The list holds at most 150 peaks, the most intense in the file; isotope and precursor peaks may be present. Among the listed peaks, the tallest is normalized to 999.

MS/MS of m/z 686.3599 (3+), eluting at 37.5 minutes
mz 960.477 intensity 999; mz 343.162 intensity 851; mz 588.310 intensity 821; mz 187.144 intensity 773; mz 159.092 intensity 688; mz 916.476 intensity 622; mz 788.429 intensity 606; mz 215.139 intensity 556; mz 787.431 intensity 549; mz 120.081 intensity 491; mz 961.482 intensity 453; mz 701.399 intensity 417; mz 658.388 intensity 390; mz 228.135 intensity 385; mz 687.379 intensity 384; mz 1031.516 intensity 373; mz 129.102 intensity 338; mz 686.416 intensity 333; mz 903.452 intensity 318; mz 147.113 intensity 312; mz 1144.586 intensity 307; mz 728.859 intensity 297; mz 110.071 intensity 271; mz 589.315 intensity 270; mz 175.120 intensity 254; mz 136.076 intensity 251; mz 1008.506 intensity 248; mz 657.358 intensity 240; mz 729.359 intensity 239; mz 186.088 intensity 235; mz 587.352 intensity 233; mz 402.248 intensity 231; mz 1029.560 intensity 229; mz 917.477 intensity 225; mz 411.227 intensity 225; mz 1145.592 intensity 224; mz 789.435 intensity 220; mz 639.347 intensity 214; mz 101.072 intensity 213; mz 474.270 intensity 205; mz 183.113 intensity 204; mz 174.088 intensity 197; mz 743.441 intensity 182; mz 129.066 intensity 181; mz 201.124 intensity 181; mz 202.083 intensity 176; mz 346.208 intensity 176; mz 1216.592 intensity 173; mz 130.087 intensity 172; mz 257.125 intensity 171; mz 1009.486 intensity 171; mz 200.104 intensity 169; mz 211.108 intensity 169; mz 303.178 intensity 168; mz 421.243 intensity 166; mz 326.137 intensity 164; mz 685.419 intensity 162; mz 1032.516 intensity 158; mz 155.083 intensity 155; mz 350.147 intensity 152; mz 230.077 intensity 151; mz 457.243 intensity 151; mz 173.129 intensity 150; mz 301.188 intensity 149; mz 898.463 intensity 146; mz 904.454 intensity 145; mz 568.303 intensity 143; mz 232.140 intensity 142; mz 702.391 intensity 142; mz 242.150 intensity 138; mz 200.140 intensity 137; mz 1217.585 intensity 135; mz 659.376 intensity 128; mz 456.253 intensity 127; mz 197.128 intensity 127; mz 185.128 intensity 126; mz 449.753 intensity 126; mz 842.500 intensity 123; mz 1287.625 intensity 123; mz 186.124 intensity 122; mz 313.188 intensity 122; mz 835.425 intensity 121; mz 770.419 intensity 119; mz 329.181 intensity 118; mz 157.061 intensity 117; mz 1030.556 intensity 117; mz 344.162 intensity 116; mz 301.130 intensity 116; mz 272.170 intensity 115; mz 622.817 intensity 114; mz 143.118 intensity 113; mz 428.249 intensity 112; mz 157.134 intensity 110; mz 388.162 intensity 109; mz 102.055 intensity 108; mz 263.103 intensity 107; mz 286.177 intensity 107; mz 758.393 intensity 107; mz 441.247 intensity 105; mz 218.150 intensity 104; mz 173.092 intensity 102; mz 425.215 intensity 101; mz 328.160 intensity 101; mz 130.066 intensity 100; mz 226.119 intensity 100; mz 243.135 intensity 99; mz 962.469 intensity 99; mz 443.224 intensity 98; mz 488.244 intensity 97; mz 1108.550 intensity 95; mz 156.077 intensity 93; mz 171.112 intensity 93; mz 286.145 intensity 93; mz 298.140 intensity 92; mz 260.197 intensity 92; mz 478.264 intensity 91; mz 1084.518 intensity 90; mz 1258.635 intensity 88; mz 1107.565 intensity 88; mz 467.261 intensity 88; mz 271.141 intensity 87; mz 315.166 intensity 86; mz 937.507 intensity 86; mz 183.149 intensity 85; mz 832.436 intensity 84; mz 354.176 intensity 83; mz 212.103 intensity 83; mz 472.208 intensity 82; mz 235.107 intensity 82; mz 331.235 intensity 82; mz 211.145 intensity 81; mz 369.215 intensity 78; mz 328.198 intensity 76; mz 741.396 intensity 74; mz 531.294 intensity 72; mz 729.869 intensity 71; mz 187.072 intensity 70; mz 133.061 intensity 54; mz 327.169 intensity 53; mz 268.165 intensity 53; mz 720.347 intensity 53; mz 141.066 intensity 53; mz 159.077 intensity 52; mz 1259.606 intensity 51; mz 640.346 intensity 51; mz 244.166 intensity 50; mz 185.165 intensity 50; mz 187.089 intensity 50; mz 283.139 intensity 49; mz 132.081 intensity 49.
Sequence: TLATAAGAIAGGAAGN[+0.9840]SIGEVAGR 0.99
Modified residues: deamidation on N16; Elemental formula: C85H145N27O32; Matched intensity: 37%; Backbone bonds with an ion: 16 of 23; Residues the ladder does not order: T1-L2, T4-A8, G11-A13
Annotation: 102.055 [Imm-E] | 175.120 [y1] | 186.088 [internal-AGG] | 187.144 [a2] | 197.128 [b2-18] | 200.104 [internal-AAG] | 215.139 [b2] | 228.135 [internal-VAG] | 232.140 [y2] | 242.150 [internal-GAI] | 257.125 [internal-AGGA] | 268.165 [b3-18] | 271.141 [internal-AAGA] | 286.145 [y6-17^2] | 286.177 [b3] | 303.178 [y3] | 313.188 [internal-AGAI] | 315.166 [internal-ATAA] | 369.215 [b4-18] | 402.248 [y4] | 443.224 [y9-18^2] | 531.294 [y5] | 568.303 [b7-18] | 588.310 [y6] | 589.315 [y6+i] | 639.347 [b8-18] | 640.346 [b8-18+i] | 657.358 [b8] | 701.399 [y7] | 770.419 [y8-18] | 788.429 [y8] | 789.435 [y8+i] | 903.452 [y9] | 904.454 [y9+i] | 937.507 [b12-18] | 960.477 [y10] | 961.482 [y10+i] | 1031.516 [y11] | 1032.516 [y11+i] | 1216.592 [y14] | 1217.585 [y14+i] | 1287.625 [y15]

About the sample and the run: Digestion: trypsin. Spectra were acquired on Q Exactive.